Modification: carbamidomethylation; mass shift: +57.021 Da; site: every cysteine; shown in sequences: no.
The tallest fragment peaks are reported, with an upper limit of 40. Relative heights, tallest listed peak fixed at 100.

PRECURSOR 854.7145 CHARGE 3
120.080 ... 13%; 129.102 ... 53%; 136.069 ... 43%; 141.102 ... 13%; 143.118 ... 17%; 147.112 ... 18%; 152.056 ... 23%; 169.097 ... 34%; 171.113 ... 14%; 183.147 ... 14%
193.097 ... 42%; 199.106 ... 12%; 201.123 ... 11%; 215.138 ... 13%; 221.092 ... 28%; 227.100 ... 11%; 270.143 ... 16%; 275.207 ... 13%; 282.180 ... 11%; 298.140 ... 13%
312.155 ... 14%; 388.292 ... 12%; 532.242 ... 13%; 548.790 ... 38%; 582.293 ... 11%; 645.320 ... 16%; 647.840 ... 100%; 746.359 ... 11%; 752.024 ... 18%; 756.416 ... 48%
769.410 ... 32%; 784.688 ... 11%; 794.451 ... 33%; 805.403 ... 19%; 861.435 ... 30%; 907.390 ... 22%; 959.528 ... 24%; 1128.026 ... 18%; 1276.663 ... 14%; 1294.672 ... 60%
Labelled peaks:
147.112 y1 +K
275.207 y2 +K
388.292 y3 +I
548.790 y10²⁺
1294.672 y12 +PT
647.840 y12²⁺
221.092 b2 +GY
129.102 y1-H2O
1276.663 y12-H2O
861.435 y16-H3PO4²⁺
532.242 b5-H3PO4
645.320 b6-H3PO4
193.097 a2
171.113 PT-CO internal
199.106 PT internal
Hits:
* GYLT[Phospho]DLNS[Phospho]MIPTHGGDINDIKK 90%
Molecular formula: C104H170N28O41P2S
Theoretical neutral mass: 2561.1274 Da
Error: -2.2 ppm
Bond coverage: 6 of 21
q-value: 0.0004
Protein's organism: Homo sapiens
Measured neutral mass: 2561.122 Da
Order taken from the database: G1-Y2, L3-I10, P11-T12, H13-D19

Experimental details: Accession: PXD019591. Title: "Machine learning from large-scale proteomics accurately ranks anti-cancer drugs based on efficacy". The sample originates from Homo sapiens. Protease used: trypsin. Instrument: Q Exactive Plus.